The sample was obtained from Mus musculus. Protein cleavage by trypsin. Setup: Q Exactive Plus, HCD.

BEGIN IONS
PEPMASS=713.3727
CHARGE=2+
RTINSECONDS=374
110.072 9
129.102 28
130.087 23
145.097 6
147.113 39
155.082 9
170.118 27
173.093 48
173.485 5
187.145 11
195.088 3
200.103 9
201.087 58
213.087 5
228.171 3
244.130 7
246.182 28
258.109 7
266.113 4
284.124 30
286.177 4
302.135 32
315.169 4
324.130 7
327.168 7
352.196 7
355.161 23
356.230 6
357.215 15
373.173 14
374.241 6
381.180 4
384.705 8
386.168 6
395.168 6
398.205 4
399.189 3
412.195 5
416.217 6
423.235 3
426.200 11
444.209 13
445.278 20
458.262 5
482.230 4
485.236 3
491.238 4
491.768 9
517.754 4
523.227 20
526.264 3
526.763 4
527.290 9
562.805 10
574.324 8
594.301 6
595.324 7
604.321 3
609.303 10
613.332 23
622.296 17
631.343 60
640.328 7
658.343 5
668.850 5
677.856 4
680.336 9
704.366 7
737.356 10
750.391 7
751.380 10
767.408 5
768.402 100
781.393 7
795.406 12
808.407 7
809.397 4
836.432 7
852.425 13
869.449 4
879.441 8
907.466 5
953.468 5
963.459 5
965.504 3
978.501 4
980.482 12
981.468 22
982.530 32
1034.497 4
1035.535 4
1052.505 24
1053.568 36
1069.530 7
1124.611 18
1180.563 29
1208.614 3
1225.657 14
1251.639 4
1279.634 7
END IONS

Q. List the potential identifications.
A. AETAAK(hib)HGEAQVK
Posterior probability: 90%
Could also be: n/a

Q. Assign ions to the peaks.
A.
110.072	immonium H
129.102	y1-H2O
130.087	y1-NH3
147.113	y1
173.093	a2
195.088	internal HG
200.103	internal AQ
201.087	b2
228.171	y2-H2O
244.130	internal TAA
246.182	y2
258.109	internal GEA
284.124	b3-H2O
286.177	internal AK(hib)
302.135	b3
324.130	internal HGE
352.196	internal K(hib)H
355.161	b4-H2O
356.230	y3-H2O
357.215	y3-NH3
373.173	b4
374.241	y3
384.705	y7 2+
386.168	internal GEAQ
395.168	internal HGEA
398.205	b7 2+
416.217	a5
423.235	internal AK(hib)H
426.200	b5-H2O
444.209	b5
445.278	y4
458.262	internal TAAK(hib)
482.230	b9-H2O 2+
491.238	b9 2+
491.768	y8 2+
517.754	b10-H2O 2+
527.290	y9 2+
562.805	y10 2+
574.324	y5
604.321	y11-H2O 2+
613.332	y11 2+
631.343	y6
658.343	b6
668.850	y12-H2O 2+
677.856	y12 2+
704.366	precursor-H2O 2+
750.391	y7-H2O
751.380	y7-NH3
767.408	a7
768.402	y7
795.406	b7
852.425	b8
953.468	a9
963.459	b9-H2O
965.504	y8-NH3
981.468	b9
982.530	y8
1034.497	b10-H2O
1052.505	b10
1053.568	y9
1124.611	y10
1180.563	b11
1225.657	y11
1251.639	a12
1279.634	b12

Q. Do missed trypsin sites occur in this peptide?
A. Count: 0.

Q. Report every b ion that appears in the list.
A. b2, b3, b4, b5, b6, b7, b8, b9, b10, b11 and b12.

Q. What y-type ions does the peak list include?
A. y1, y2, y3, y4, y5, y6, y7, y8, y9, y10, y11 and y12.